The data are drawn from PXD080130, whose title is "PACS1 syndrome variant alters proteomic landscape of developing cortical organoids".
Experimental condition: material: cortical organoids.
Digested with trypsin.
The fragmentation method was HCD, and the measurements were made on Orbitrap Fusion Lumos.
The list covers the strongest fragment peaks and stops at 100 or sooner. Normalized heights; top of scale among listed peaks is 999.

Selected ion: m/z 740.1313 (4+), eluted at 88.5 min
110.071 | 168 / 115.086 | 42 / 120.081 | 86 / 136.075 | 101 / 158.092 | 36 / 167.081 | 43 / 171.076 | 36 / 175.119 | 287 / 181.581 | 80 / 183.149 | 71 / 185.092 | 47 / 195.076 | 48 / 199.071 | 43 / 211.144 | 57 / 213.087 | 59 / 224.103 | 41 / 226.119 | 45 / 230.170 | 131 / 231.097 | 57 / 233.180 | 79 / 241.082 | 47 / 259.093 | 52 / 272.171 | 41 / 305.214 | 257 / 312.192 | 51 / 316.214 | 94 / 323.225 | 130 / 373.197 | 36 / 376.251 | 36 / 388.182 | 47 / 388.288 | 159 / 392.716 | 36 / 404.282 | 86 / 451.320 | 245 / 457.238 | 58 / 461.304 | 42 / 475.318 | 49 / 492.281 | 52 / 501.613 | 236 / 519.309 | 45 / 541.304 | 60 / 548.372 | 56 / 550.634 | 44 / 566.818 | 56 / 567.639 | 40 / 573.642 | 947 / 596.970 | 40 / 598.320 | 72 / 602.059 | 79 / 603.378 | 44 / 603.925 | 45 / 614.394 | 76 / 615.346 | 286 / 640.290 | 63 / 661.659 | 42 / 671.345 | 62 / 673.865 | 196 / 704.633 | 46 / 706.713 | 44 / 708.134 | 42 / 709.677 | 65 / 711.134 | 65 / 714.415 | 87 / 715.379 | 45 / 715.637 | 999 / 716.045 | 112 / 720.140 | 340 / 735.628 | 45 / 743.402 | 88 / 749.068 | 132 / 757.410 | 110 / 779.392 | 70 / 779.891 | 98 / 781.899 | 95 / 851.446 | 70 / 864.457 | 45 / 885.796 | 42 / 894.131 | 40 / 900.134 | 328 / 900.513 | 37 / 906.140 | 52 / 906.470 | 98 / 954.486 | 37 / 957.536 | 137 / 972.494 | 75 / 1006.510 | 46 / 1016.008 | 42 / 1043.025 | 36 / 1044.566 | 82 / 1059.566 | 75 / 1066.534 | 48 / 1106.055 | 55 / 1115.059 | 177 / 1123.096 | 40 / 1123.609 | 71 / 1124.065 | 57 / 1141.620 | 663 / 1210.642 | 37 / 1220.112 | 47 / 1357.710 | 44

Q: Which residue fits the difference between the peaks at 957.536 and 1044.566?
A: They sit 87.030 apart, and that matches serine (S) (residue mass 87.032).

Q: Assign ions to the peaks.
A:
715.637  precursor-H3PO4^4
1141.620  y11
175.119  y1
615.346  y5
305.214  tag ion
501.613  b11^3
673.865  b10^2
1115.059  y21-H3PO4^2
957.536  y9
757.410  y14-H3PO4^2
316.214  b3^2
743.402  b11-NH3^2
714.415  y6
404.282  b1
120.081  imm(F)
1044.566  y10
614.394  b3-NH3
972.494  y18-H3PO4^2
598.320  y5-NH3
1123.609  y11-H2O
183.149  internal PL-CO
213.087  internal TE-H2O
231.097  internal TE
211.144  internal PL
566.818  b8^2
312.192  internal PLT
475.318  b2
1066.534  y20-H3PO4^2
388.182  y3-NH3
185.092  internal PS
864.457  y16-H3PO4^2
735.628  precursor-H2O^4
1357.710  y13-H3PO4
550.634  b12^3
167.081  internal PS-H2O
1016.008  y19-H3PO4^2
1123.096  b19-H3PO4^2
1210.642  y12-H3PO4
900.513  y8
158.092  y1-NH3

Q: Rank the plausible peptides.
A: [+304.2071]-VARPTSSEVDRFS[+79.9663]PSGSVVPLTER
Chance of being right: 0.99

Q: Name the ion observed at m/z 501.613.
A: The peak at m/z 501.613 comes from b11^3, that is, the first 11 residues (VARPTSSEVDR), charge 3+.